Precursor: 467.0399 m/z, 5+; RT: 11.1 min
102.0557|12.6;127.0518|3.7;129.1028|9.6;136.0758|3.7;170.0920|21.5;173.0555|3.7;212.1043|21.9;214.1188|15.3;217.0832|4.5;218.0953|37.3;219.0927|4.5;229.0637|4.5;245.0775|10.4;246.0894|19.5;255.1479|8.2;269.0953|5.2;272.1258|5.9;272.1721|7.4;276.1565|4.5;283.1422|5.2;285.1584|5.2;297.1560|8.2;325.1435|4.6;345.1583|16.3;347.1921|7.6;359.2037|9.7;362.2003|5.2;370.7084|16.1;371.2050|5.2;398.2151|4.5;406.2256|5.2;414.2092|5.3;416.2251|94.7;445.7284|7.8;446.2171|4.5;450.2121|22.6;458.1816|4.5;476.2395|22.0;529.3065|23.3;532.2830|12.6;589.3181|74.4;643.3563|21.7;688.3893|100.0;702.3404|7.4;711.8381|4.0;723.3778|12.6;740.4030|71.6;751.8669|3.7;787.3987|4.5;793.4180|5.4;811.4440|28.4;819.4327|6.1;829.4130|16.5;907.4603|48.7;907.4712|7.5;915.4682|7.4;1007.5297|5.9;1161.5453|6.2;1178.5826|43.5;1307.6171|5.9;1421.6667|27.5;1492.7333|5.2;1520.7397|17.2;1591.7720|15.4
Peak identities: {"102.0557": "imm. E", "129.1028": "b2++", "136.0758": "imm. Y", "173.0555": "int GD", "212.1043": "int PN", "214.1188": "int NV", "217.0832": "int DE-CO", "245.0775": "int DE", "255.1479": "y2-NH3", "272.1258": "int VGD", "272.1721": "y2", "283.1422": "int APN", "285.1584": "int NIG", "359.2037": "y3", "370.7084": "y7++", "398.2151": "y4-H2O", "406.2256": "y8++", "416.2251": "y4", "445.7284": "b9-NH3++", "529.3065": "y5", "532.2830": "b11++", "643.3563": "y6", "702.3404": "b15-H2O++", "723.3778": "y7-NH3", "740.4030": "y7", "751.8669": "b16-H2O++", "787.3987": "b17-H2O++", "793.4180": "b8", "811.4440": "y8", "907.4603": "b9", "1007.5297": "y11-NH3", "1161.5453": "b12-NH3", "1178.5826": "b12", "1307.6171": "b13", "1421.6667": "b15", "1492.7333": "a16", "1520.7397": "b16", "1591.7720": "b17"}
Rank 1: KKYGTSAGNVGDEGGVAPNIGSPR, 99%
Mods: none; Monoisotopic mass: 2330.1615 Da; Bond coverage: 14 of 23; Precursor neutral mass: 2330.163 Da
Probable co-eluting peptide: NMVLEAEK (2+, m/z 467.24): b2 246.0894, y2 276.1565, b3 345.1583, y3 347.1921, y5 589.3181, y6 688.3893, y7 819.4327

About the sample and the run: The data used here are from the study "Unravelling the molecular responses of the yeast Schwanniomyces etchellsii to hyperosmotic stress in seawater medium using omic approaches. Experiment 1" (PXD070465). Sample conditions: organism: Schwanniomyces etchellsii; strain: CECT 11406; material: yeast cells. Proteolysis was carried out with trypsin. Acquisition was done on TripleTOF 6600+.